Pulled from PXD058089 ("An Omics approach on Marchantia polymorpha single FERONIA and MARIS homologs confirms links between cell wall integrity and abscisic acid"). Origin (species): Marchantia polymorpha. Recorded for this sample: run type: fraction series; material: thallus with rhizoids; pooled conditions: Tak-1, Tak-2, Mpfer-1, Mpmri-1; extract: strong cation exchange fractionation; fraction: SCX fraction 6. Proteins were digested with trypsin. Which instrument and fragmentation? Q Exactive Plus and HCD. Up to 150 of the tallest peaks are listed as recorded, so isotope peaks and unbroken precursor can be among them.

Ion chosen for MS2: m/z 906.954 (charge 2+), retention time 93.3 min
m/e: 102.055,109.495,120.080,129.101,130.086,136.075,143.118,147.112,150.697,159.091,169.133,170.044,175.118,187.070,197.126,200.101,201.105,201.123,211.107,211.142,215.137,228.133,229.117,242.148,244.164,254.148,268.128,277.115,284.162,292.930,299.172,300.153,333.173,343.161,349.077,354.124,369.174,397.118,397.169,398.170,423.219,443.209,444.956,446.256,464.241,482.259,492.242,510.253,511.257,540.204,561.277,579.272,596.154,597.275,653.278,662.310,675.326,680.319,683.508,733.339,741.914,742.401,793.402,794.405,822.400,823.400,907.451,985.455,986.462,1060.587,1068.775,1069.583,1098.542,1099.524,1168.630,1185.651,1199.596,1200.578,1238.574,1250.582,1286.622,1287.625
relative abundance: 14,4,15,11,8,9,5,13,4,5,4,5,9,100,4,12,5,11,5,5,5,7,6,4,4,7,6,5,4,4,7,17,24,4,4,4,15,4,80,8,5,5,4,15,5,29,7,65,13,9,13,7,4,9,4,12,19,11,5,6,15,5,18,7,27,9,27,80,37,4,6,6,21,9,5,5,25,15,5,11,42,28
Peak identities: y1 +K (147.112), y3 +GE (333.173), y4 +I (446.256), y5 +D (561.277), y6 +N (675.326), y7 +F (822.400), y8 +Y (985.455), y9 +I (1098.542), y10 +T (1199.596), y11 +S (1286.622), y14²⁺ +GEI (793.402), b2 +QV (228.133), y1-H2O (129.101), y1-NH3 (130.086), b2-NH3 (211.107), b3-NH3 (268.128), b4-NH3 (397.169), b5-NH3 (510.253), b6-NH3 (597.275), GE internal (187.070), TI-H2O internal (197.126), IS internal (201.123), TI internal (215.137), DI internal (229.117), GEI internal (300.153), NDI internal (343.161), YFND internal (540.204), imm. E (102.055), imm. F (120.080), imm. Y (136.075), b4-NH3 isotope (398.170), b5-NH3 isotope (511.257), y7 isotope (823.400), y8 isotope (986.462), y11 isotope (1287.625)
ID: QVGEISTIYFNDIGEK 0.99
Modified residues: none
Chemical formula: C81H125N19O28
Share of listed intensity explained: 70%
Bond coverage: 11 of 15
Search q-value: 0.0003
Observed mass: 1811.893 Da